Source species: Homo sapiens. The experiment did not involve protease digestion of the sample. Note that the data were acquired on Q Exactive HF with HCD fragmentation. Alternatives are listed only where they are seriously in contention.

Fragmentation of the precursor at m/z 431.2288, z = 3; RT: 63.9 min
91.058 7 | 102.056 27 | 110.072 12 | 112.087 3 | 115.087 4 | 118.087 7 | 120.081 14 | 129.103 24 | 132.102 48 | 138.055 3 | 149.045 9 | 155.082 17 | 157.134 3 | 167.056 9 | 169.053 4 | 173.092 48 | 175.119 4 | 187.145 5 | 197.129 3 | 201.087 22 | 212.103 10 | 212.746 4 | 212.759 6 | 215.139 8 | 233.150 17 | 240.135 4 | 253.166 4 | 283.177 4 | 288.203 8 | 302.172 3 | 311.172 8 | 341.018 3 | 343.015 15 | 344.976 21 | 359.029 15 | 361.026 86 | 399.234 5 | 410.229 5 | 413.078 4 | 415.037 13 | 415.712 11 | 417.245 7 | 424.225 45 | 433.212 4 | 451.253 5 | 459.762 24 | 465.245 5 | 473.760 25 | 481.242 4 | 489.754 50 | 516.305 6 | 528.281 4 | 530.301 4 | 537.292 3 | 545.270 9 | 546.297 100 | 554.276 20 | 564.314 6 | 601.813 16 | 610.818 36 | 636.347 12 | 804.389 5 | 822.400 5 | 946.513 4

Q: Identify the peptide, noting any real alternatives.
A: AEIREEFERL (99%)

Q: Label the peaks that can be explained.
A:
- y1, 132.102
- y2, 288.203
- y3, 417.245
- y4, 564.314
- y6, 822.400
- y7^2, 489.754
- y8^2, 546.297
- y9^2, 610.818
- b2, 201.087
- y3-H2O, 399.234
- y6-H2O, 804.389
- y7-NH3^2, 481.242
- y8-H2O^2, 537.292
- y9-H2O^2, 601.813
- a2, 173.092
- EIRE internal, 528.281
- imm. E, 102.056
- imm. R-NH3, 112.087
- imm. F, 120.081

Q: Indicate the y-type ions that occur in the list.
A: y1, y2, y3, y4, y6, y7, y8 and y9.

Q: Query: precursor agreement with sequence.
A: The m/z should be 431.2262 in theory, so the error is +6.0 ppm.

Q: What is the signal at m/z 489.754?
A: The signal at m/z 489.754 corresponds to y7^2, namely the last 7 residues (REEFERL), charge 2+.